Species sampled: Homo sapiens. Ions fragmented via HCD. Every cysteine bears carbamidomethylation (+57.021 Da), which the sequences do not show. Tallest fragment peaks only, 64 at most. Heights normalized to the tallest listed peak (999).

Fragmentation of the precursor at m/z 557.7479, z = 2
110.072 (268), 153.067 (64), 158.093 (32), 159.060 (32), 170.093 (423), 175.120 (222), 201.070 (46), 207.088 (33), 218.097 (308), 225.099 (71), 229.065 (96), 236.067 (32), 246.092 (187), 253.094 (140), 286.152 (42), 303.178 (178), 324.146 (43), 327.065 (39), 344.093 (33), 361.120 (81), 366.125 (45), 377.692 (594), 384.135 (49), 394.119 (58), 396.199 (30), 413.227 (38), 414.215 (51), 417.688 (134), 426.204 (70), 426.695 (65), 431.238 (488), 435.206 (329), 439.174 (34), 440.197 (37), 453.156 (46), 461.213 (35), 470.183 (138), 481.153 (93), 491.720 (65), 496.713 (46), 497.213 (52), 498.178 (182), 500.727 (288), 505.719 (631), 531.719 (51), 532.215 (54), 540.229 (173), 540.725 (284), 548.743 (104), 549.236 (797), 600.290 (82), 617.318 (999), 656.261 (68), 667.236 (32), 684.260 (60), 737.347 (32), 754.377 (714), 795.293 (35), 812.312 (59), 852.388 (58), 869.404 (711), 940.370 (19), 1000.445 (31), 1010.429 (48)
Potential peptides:
  NMDHWQQR - 99%
Formula: C46H67N17O14S; Theoretical neutral mass: 1113.4774 Da; Precursor error: +3.4 ppm; Protein: Methionine adenosyltransferase 2 subunit beta (MAT2B, Q9NZL9); Organism: Homo sapiens; Precursor neutral mass: 1113.481 Da; Residues whose order the peaks leave open: none
Marked peaks:
- imm H, 110.072
- y1-NH3, 158.093
- y1, 175.120
- a2, 218.097
- int DH-CO, 225.099
- b2-NH3, 229.065
- b2, 246.092
- int DH, 253.094
- y2-NH3, 286.152
- y2, 303.178
- int HW, 324.146
- b3-NH3, 344.093
- b3, 361.120
- y5++, 377.692
- int MDH, 384.135
- y3-H2O, 413.227
- y3-NH3, 414.215
- y6-H2O++, 426.204
- y6-NH3++, 426.695
- y3, 431.238
- y6++, 435.206
- int DHW, 439.174
- a4, 470.183
- b4-NH3, 481.153
- y7-H2O++, 491.720
- b4, 498.178
- y7++, 500.727
- precursor-H2O++, 548.743
- precursor-NH3++, 549.236
- y4-NH3, 600.290
- y4, 617.318
- a5, 656.261
- b5-NH3, 667.236
- b5, 684.260
- y5-NH3, 737.347
- y5, 754.377
- b6-NH3, 795.293
- b6, 812.312
- y6, 869.404
- b7, 940.370
- y7, 1000.445